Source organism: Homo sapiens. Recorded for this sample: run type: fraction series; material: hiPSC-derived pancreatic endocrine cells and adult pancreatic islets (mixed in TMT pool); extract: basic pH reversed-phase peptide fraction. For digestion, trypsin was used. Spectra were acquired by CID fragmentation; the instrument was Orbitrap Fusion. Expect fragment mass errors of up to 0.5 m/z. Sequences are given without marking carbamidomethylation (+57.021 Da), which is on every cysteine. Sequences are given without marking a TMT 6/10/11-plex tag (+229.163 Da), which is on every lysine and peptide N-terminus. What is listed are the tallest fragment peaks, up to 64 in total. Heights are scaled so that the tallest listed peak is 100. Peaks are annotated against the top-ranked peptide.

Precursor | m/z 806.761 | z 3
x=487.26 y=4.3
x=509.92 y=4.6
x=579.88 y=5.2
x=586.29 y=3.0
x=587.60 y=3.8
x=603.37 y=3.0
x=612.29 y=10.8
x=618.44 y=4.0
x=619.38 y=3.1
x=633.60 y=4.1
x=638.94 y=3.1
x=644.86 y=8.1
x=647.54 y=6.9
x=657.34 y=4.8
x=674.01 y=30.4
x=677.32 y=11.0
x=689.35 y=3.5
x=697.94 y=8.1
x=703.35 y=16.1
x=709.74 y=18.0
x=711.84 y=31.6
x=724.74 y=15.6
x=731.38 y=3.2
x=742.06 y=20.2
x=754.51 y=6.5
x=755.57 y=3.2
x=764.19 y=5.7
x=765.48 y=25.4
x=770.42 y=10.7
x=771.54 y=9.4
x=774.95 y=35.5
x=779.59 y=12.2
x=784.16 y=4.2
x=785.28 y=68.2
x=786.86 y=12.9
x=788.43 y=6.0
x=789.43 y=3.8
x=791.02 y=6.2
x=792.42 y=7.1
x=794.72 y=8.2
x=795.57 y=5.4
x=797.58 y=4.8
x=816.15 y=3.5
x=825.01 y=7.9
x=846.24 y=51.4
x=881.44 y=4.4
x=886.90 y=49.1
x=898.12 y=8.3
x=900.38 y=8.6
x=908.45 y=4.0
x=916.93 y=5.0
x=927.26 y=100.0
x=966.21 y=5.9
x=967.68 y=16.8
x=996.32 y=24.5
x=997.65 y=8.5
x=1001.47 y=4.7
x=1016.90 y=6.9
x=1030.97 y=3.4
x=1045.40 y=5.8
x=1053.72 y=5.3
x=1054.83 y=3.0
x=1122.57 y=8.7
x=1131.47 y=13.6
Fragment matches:
y5	487.26
b15^3	644.86
y7	657.34
b16^3	674.01
b10^2	711.84
y15^2	765.48
y8	770.42
b12^2	825.01
b14^2	916.93
b19^2	1122.57
Proposed peptide: RAFREEFGAEPELAVSAPGR
Confidence: high
Not ruled out: none
PTMs: only the fixed ones
Chemical formula: C104[13C]4H169N30[15N]O32
Theoretical neutral mass: 2417.2654 Da
Cleavages seen: 8 of 19
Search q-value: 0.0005
Protein match: Galactokinase (GALK1, P51570)
Residues: 18-37
Neutral mass: 2417.261 Da
Order taken from the database: R1-E5, E6-E10, P11-E12, A17-G19